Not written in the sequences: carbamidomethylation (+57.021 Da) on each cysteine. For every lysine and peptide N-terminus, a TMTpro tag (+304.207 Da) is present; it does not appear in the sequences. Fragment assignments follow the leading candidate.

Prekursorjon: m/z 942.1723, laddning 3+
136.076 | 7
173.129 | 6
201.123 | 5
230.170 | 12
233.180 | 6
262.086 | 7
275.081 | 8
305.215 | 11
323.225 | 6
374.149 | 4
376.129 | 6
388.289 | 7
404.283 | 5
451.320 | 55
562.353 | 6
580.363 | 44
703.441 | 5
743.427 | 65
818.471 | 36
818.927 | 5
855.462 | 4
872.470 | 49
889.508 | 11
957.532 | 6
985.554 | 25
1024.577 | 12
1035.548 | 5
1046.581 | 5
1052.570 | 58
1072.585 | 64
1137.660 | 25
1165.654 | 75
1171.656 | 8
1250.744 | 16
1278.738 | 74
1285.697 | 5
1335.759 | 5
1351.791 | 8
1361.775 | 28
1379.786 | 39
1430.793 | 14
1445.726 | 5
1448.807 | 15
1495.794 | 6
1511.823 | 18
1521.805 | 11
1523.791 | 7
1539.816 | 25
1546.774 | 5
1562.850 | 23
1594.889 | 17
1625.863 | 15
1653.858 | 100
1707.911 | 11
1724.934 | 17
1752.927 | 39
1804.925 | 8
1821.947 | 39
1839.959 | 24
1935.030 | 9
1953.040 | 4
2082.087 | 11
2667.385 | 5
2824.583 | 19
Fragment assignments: immonium Y (136.076), internal SL-CO (173.129), internal SL (201.123), internal TC (262.086), internal CN (275.081), intact tag (305.215), internal CNV (374.149), internal TCN (376.129), y1 (451.320), y2-H2O (562.353), y2 (580.363), b3 (703.441), y3 (743.427), b4 (818.471), b11-NH3^2+ (818.927), y4 (872.470), b5 (889.508), y5 (985.554), a6 (1024.577), b6-NH3 (1035.548), b6 (1052.570), y6 (1072.585), a7 (1137.660), b7 (1165.654), y7 (1171.656), a8 (1250.744), b8 (1278.738), y8 (1285.697), a9 (1351.791), b9-H2O (1361.775), b9 (1379.786), y9 (1445.726), a10 (1511.823), b10-H2O (1521.805), b10 (1539.816), y10 (1546.774), a11 (1625.863), b11 (1653.858), a12 (1724.934), b12 (1752.927), b13-H2O (1821.947), b13 (1839.959), b14-H2O (1935.030), b14 (1953.040), b15 (2082.087)
What it could be:
#1 RLEDAYILTCNVSLEYEK, 0.99
PTMs: only the fixed ones
Calculated monoisotopic mass: 2823.4974 Da
Precursor mass error: -0.8 ppm
Matched intensity: 86%
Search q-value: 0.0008
Measured neutral mass: 2823.495 Da

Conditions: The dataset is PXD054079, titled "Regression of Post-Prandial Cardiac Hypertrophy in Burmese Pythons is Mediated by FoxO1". Species sampled: Python bivittatus. Recorded for this sample: material: heart ventricle tissue; mixed: pooled feeding timepoints (TMT multiplex). Protease: trypsin. Recorded on Q Exactive HF-X. Multiply charged fragments may be listed at their singly charged m/z, since the data were charge-deconvoluted.